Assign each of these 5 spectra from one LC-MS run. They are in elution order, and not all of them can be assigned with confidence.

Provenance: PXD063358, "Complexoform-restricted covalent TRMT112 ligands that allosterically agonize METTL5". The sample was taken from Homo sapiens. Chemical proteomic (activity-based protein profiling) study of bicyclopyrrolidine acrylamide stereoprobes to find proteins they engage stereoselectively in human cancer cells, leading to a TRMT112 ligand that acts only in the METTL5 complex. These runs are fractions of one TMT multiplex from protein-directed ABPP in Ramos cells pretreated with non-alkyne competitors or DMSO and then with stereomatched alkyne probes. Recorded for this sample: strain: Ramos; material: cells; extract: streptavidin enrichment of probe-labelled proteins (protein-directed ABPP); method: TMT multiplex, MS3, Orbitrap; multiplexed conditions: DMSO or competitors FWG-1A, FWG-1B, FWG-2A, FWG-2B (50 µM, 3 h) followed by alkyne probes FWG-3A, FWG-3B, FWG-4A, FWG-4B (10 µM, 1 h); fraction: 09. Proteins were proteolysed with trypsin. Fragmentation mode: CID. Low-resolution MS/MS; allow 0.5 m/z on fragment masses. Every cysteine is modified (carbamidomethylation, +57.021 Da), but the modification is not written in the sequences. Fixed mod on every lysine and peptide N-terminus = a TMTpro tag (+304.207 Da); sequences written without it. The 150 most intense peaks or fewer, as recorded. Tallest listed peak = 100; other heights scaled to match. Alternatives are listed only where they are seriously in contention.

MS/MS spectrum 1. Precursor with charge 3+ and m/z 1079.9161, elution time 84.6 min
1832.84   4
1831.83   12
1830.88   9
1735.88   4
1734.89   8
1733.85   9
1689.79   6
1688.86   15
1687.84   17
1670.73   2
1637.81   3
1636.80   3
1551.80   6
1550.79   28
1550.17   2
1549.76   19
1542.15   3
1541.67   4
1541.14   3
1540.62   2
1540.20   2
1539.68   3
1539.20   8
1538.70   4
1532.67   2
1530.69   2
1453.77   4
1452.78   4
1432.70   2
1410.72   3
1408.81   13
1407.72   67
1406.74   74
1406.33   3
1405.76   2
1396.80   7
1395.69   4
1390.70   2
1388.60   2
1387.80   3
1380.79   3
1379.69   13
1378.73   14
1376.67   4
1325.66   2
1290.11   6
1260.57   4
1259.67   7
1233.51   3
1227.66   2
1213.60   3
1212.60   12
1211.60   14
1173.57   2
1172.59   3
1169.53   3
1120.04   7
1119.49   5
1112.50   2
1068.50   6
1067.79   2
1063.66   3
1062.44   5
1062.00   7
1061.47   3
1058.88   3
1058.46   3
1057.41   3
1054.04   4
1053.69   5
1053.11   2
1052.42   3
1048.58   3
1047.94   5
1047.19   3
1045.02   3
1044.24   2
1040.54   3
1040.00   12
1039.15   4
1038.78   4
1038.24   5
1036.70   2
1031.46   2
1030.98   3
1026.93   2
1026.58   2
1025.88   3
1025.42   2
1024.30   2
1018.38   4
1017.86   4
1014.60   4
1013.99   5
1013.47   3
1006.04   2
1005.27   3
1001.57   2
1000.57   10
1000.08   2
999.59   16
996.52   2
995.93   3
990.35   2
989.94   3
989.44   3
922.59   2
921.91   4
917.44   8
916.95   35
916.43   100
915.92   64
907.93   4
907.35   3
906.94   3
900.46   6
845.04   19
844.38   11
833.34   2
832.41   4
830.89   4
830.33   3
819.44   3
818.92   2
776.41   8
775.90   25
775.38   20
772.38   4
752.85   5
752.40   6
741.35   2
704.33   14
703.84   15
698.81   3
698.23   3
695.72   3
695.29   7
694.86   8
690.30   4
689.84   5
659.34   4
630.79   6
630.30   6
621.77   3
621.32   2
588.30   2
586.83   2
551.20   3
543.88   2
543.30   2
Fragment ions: 588.30 [y5] | 659.34 [y6] | 703.84 [b10²⁺] | 772.38 [y7] | 775.90 [y15²⁺] | 818.92 [y16²⁺] | 844.38 [b13²⁺] | 900.46 [y8] | 916.43 [y18²⁺] | 999.59 [y9] | 1172.59 [b8] | 1173.57 [b8 isotope] | 1211.60 [y11] | 1212.60 [y11 isotope] | 1259.67 [b9] | 1260.57 [b9 isotope] | 1378.73 [a10 or y13-NH3] | 1395.69 [y13] | 1406.74 [b10] | 1407.72 [b10 isotope] | 1452.78 [y14] | 1453.77 [y14 isotope] | 1549.76 [y15] | 1636.80 [y16] | 1637.81 [y16 isotope] | 1687.84 [b13] | 1688.86 [b13 isotope] | 1733.85 [y17] | 1734.89 [y17 isotope] | 1830.88 [y18] | 1831.83 [y18 isotope]
Candidates, best first: {"LRPQSAQSSFPPSPGPSPDVQLATLAQR with an M+1 precursor": "95%"}

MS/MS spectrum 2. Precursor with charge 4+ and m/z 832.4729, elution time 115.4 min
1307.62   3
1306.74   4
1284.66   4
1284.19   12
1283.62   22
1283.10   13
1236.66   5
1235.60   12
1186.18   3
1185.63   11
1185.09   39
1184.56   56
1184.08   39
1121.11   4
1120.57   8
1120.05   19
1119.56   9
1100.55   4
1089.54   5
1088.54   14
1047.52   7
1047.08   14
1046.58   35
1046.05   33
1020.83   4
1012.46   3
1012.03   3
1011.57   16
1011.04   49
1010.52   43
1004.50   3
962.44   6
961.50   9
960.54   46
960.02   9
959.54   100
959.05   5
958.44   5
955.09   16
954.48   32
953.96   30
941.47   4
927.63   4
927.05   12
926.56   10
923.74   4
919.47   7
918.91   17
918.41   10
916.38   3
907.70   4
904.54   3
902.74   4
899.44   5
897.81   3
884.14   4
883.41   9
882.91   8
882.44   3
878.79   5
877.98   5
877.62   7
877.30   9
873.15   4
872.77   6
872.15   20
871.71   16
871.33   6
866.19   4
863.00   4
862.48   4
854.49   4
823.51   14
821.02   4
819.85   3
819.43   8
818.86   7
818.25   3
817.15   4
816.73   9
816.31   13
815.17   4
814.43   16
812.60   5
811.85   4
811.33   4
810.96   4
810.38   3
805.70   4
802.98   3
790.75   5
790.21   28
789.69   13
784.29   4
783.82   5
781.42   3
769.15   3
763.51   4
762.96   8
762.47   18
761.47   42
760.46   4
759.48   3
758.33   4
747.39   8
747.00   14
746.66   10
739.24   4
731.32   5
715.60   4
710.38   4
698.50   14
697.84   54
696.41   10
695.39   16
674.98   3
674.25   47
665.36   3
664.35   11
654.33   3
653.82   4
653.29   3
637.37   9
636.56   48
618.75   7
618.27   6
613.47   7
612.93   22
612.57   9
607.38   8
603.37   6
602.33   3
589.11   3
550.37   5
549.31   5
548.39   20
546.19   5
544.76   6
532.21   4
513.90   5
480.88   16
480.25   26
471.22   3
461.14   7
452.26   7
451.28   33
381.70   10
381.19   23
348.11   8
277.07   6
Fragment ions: 381.19 [y5²⁺] | 451.28 [y1] | 452.26 [y1 isotope] | 480.25 [y7²⁺] | 550.37 [y2] | 603.37 [b3] | 607.38 [y3] | 664.35 [y4] | 665.36 [y4 isotope] | 697.84 [b11²⁺] | 761.47 [y5] | 762.47 [y5 isotope] | 862.48 [y6] | 883.41 [b14²⁺] | 918.91 [b15²⁺] | 954.48 [b16²⁺] | 959.54 [y7] | 1011.04 [b17²⁺] | 1046.58 [b18²⁺] | 1088.54 [y8] | 1089.54 [y8 isotope] | 1120.05 [b19²⁺] | 1184.56 [b20²⁺] | 1235.60 [y9] | 1283.62 [b22²⁺]
Candidates, best first: {"GLQVRPAPLSAELQAALAM(+15.99)EPTPGGVK with an M+1 precursor": "65%", "GLQVRPAPLSAELQ(+0.98)AALAM(+15.99)EPTPGGVK": "30%"}
A deamidated peptide is hard to tell from a heavier isotope of the unmodified one.

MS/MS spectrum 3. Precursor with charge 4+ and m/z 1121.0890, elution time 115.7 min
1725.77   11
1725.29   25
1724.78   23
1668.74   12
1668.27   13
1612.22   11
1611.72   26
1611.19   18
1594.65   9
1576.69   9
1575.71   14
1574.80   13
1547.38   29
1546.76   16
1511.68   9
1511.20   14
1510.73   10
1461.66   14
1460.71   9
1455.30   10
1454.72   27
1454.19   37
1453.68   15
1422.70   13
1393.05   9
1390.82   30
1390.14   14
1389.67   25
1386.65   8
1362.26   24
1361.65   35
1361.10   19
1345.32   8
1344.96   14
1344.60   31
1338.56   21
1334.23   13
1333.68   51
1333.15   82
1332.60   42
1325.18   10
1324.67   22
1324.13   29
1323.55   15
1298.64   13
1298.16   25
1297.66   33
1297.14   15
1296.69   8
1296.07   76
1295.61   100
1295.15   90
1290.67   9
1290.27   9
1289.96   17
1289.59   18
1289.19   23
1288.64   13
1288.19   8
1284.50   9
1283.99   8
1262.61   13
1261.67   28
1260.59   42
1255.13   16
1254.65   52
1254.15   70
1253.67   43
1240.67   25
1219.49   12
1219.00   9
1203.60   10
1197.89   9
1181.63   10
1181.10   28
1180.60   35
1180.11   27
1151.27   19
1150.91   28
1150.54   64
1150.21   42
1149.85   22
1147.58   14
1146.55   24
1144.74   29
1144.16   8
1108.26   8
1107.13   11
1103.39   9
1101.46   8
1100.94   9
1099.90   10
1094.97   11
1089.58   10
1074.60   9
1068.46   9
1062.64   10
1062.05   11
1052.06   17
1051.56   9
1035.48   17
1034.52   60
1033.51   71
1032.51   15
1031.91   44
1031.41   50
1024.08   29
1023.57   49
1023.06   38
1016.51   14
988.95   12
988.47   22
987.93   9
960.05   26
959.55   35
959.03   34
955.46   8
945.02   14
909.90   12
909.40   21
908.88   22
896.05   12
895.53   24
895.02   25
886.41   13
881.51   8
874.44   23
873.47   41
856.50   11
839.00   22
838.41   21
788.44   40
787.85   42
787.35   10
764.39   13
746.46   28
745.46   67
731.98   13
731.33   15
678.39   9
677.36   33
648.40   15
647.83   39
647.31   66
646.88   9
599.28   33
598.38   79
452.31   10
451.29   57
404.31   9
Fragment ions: 404.31 [b1] | 451.29 [y1] | 452.31 [y1 isotope] | 598.38 [y2] | 599.28 [y2 isotope] | 647.31 [b7²⁺] | 677.36 [b4] | 678.39 [b4 isotope] | 731.33 [y9²⁺ or b9²⁺] | 745.46 [y3] | 746.46 [y3 isotope] | 764.39 [b5] | 788.44 [y10²⁺ or b10²⁺] | 856.50 [y4-NH3] | 873.47 [y4] | 874.44 [y4 isotope] | 895.02 [b12²⁺] | 959.55 [b13²⁺] | 1016.51 [y5-NH3] | 1023.57 [b14²⁺] | 1033.51 [y5] | 1051.56 [b15²⁺] | 1062.05 [y16²⁺] | 1146.55 [y6] | 1147.58 [y6 isotope] | 1180.60 [b17²⁺] | 1219.00 [y19²⁺] | 1254.15 [b18²⁺] | 1261.67 [y7] | 1262.61 [y7 isotope] | 1288.19 [b19-H2O²⁺] | 1297.66 [b19²⁺] | 1333.15 [b20²⁺] | 1361.65 [b21²⁺] | 1389.67 [b22²⁺] | 1390.82 [b8 or y8] | 1454.19 [y23²⁺] | 1461.66 [y9] | 1510.73 [y24²⁺ or b24²⁺] | 1575.71 [y10] | 1576.69 [y10 isotope] | 1668.27 [b27²⁺] | 1724.78 [b28²⁺]
Candidates, best first: {"VASDSPKPALTLQQGQEFSAGGQNAEN(+0.98)LCQFFK": "45%", "VASDSPKPALTLQQGQEFSAGGQN(+0.98)AENLCQFFK": "20%", "VASDSPKPALTLQQGQEFSAGGQNAENLCQFFK with an M+1 precursor": "15%"}
A deamidated peptide is hard to tell from a heavier isotope of the unmodified one.

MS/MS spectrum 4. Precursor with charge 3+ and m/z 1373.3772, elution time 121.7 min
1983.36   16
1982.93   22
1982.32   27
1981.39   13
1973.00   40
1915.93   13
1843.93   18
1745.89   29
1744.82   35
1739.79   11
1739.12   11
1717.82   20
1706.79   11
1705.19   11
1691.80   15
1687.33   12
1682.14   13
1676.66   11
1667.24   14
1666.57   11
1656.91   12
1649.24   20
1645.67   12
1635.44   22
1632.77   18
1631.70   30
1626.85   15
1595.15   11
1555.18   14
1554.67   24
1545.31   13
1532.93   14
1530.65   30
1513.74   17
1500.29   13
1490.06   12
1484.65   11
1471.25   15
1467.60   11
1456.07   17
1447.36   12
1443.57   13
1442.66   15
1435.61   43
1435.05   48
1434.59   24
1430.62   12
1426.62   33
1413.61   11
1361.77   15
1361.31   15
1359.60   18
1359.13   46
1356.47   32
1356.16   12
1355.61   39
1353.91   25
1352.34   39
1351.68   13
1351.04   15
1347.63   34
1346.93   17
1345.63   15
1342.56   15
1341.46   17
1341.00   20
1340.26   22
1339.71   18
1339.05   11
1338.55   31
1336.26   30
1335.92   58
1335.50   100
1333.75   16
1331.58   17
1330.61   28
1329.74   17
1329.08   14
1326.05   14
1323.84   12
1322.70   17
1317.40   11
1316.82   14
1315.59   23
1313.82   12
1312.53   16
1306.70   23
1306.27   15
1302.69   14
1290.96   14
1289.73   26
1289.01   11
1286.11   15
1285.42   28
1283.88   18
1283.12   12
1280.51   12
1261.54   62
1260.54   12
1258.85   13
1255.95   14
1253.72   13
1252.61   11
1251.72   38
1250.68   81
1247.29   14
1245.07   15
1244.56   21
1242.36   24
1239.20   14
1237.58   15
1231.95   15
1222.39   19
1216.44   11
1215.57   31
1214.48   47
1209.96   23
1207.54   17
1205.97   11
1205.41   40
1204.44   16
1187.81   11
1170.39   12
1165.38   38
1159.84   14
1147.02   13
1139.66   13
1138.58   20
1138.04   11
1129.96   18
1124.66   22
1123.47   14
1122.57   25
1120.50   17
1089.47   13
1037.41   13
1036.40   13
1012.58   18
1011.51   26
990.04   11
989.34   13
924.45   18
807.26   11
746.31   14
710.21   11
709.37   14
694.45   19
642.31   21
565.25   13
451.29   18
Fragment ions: 709.37 [b3] | 746.31 [y6] | 1122.57 [b7] | 1123.47 [b7 isotope] | 1138.04 [b17²⁺] | 1187.81 [b18²⁺] | 1214.48 [y10] | 1215.57 [y10 isotope] | 1250.68 [b8] | 1251.72 [b8 isotope] | 1315.59 [y11] | 1330.61 [b9-NH3] | 1331.58 [b9-NH3 isotope] | 1338.55 [b21²⁺] | 1347.63 [b9] | 1426.62 [y12-NH3] | 1435.05 [y25²⁺] | 1530.65 [y13] | 1631.70 [y14] | 1632.77 [y14 isotope] | 1705.19 [y30²⁺] | 1744.82 [y15] | 1745.89 [y15 isotope] | 1843.93 [y16] | 1915.93 [b31²⁺]
Candidates, best first: {"QYLLTQAQPGPWEYHSAVLTSQTPEEICANIIR": "70%"}

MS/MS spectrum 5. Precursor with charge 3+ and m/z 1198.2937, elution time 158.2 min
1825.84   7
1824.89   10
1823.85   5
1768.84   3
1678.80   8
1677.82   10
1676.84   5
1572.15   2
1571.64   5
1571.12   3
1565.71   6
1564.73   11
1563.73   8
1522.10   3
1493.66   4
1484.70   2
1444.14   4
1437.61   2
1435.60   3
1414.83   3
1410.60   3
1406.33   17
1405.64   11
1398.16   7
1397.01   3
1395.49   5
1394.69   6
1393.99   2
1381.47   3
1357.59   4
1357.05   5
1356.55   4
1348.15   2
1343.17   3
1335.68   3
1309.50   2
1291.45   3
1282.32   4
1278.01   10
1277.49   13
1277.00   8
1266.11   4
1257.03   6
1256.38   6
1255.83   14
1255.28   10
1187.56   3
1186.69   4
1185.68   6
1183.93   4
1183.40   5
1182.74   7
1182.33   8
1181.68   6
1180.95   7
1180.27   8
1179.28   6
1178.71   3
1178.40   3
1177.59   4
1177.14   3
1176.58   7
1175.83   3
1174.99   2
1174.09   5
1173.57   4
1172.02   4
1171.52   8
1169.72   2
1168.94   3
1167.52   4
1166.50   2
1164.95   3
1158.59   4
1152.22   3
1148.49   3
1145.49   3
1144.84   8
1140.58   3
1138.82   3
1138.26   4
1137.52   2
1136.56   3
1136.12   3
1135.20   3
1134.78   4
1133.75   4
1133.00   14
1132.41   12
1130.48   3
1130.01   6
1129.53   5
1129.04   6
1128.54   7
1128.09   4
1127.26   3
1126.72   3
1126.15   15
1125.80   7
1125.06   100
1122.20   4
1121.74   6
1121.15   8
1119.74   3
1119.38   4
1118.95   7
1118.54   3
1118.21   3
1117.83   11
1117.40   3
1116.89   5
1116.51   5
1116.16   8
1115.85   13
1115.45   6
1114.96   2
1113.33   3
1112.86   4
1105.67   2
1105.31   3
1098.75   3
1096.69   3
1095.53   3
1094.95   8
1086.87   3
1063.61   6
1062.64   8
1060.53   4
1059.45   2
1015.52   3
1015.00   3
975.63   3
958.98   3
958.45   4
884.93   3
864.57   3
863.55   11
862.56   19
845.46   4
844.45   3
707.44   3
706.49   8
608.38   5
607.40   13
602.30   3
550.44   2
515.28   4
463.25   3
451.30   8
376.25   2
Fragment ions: 376.25 [b1] | 451.30 [y1] | 463.25 [b2] | 550.44 [y2] | 607.40 [y3] | 608.38 [y3 isotope] | 706.49 [y4] | 707.44 [y4 isotope] | 862.56 [y6] | 863.55 [y6 isotope] | 975.63 [y7] | 1335.68 [b10] | 1563.73 [b12] | 1564.73 [y27²⁺] | 1676.84 [b13] | 1823.85 [b14]
Candidates, best first: {"ASPGNLSQFEDILFGNNDM(+15.99)SASIGVVGVK with an M+2 precursor": "85%"}